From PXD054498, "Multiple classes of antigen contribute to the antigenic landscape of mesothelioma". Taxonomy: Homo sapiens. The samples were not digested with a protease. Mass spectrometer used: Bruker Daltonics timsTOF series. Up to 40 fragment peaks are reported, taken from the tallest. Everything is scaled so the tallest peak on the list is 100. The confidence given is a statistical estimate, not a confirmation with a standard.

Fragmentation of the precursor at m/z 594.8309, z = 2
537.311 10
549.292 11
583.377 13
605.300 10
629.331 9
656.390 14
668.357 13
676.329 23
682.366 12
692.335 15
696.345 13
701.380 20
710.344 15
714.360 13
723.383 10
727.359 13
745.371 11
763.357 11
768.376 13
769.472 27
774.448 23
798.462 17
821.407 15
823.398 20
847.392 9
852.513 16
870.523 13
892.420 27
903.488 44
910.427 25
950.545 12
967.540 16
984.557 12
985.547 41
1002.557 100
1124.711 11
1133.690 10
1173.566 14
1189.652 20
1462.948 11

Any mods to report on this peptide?
Negative.

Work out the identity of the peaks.
629.331 (y5-NH3), 656.390 (b6), 769.472 (b7), 774.448 (y6), 852.513 (b8-H2O), 870.523 (b8), 903.488 (y7), 967.540 (b9-NH3), 984.557 (b9), 985.547 (y8-NH3), 1002.557 (y8)

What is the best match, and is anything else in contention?
SVVEKLLTNW - firm

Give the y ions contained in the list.
y6, y7 and y8.

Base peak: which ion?
Peak at m/z 1002.557, assigned y8: the last 8 residues (VEKLLTNW), charge 1+.

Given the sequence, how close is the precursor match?
Theoretical m/z = 594.8348, thus error = -6.5 ppm.